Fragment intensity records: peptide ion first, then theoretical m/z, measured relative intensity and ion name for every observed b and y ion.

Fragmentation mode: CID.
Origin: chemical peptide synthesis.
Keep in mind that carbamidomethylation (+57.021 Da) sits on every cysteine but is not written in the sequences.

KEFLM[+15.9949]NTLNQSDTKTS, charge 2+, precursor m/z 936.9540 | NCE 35
335.193 / 3.75 y(3)
405.213 / 2.50 b(3)
436.240 / 11.25 y(4)
497.257 / 2.50 b(8)²⁺
518.297 / 3.75 b(4)
551.267 / 2.50 y(5)
638.299 / 6.25 y(6)
661.824 / 2.50 b(11)²⁺
665.333 / 3.75 b(5)
678.309 / 2.50 y(12)²⁺
719.338 / 6.25 b(12)²⁺
766.358 / 6.25 y(7)
769.861 / 8.75 b(13)²⁺
779.376 / 5.00 b(6)
808.385 / 5.00 y(14)²⁺
833.909 / 7.50 b(14)²⁺
872.907 / 12.50 y(15)²⁺
880.401 / 17.50 y(8)
884.433 / 100.00 b(15)²⁺
993.485 / 20.00 y(9)
1094.532 / 5.00 y(10)
1107.550 / 7.50 b(9)
1208.575 / 6.25 y(11)
1235.609 / 6.25 b(10)
1322.641 / 6.25 b(11)
1355.611 / 7.50 y(12)
1437.668 / 26.25 b(12)
1468.695 / 3.75 y(13)
1538.716 / 10.00 b(13)
1615.763 / 2.50 y(14)

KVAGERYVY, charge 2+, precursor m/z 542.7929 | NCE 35
182.081 / 17.00 y(1)
228.171 / 7.00 b(2)
299.208 / 2.00 b(3)
402.722 / 6.00 b(7)²⁺
429.211 / 5.00 y(7)²⁺
444.213 / 11.00 y(3)
452.256 / 81.98 b(8)²⁺
485.272 / 4.00 b(5)
600.314 / 5.00 y(4)
641.373 / 2.00 b(6)
729.357 / 2.00 y(5)
786.378 / 18.99 y(6)
804.436 / 2.00 b(7)
857.415 / 100.00 y(7)
903.505 / 39.99 b(8)
956.484 / 52.00 y(8)

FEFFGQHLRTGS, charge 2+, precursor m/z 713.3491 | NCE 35
277.118 / 14.00 b(2)
335.685 / 3.00 y(6)²⁺
420.220 / 26.00 y(4)
424.187 / 12.00 b(3)
428.225 / 6.00 y(8)²⁺
447.201 / 2.00 b(7)²⁺
501.759 / 14.00 y(9)²⁺
503.743 / 1.00 b(8)²⁺
533.304 / 25.00 y(5)
571.255 / 4.00 b(4)
575.294 / 68.99 y(10)²⁺
581.793 / 20.00 b(9)²⁺
628.277 / 3.00 b(5)
632.317 / 17.00 b(10)²⁺
639.815 / 5.00 y(11)²⁺
660.828 / 100.00 b(11)²⁺
670.363 / 37.99 y(6)
756.335 / 3.00 b(6)
798.422 / 9.00 y(7)
855.443 / 62.01 y(8)
893.394 / 12.00 b(7)
1002.512 / 24.00 y(9)
1006.478 / 20.00 b(8)
1149.580 / 14.00 y(10)
1162.579 / 4.00 b(9)

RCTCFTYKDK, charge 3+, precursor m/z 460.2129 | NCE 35
147.113 / 6.00 y(1)
195.621 / 2.00 y(3)²⁺
209.597 / 4.00 b(3)²⁺
262.140 / 8.00 y(2)
277.153 / 4.00 y(4)²⁺
289.612 / 3.00 b(4)²⁺
317.139 / 5.00 b(2)
327.676 / 12.00 y(5)²⁺
363.147 / 4.00 b(5)²⁺
390.235 / 21.00 y(3)
401.211 / 9.00 y(6)²⁺
413.670 / 24.00 b(6)²⁺
418.187 / 10.00 b(3)
495.202 / 1.00 b(7)²⁺
553.298 / 46.00 y(4)
559.250 / 1.00 b(8)²⁺
578.217 / 56.98 b(4)
616.763 / 100.00 b(9)²⁺
654.346 / 52.00 y(5)
725.286 / 20.00 b(5)
801.414 / 16.00 y(6)
826.333 / 7.00 b(6)
989.397 / 6.00 b(7)

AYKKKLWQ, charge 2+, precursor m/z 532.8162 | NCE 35
235.108 / 7.69 b(2)
246.152 / 3.85 b(4)²⁺
310.200 / 1.28 b(5)²⁺
333.156 / 25.63 y(2)
363.203 / 5.13 b(3)
366.742 / 3.85 b(6)²⁺
415.766 / 76.90 y(6)²⁺
446.240 / 14.10 y(3)
459.782 / 62.84 b(7)²⁺
491.298 / 29.49 b(4)
497.298 / 100.00 y(7)²⁺
574.335 / 34.62 y(4)
619.393 / 23.07 b(5)
702.430 / 89.75 y(5)
732.477 / 30.76 b(6)
830.525 / 47.44 y(6)
918.556 / 41.02 b(7)
993.588 / 7.69 y(7)

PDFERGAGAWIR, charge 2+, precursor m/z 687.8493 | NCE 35
443.754 / 12.00 y(8)²⁺
544.251 / 2.00 b(10)²⁺
581.809 / 100.00 y(10)²⁺
602.341 / 2.00 y(5)
639.323 / 3.00 y(11)²⁺
645.299 / 3.00 b(5)
673.378 / 2.00 y(6)
730.399 / 10.00 y(7)
901.416 / 3.00 b(9)
1087.496 / 4.00 b(10)
1200.580 / 5.00 b(11)

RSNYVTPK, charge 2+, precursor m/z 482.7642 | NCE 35
147.113 / 2.47 y(1)
244.166 / 45.68 y(2)
345.213 / 9.88 y(3)
361.185 / 6.17 b(6)²⁺
404.714 / 2.47 y(7)²⁺
444.282 / 1.23 y(4)
521.247 / 4.94 b(4)
620.315 / 22.22 b(5)
721.363 / 100.00 b(6)
808.420 / 1.23 y(7)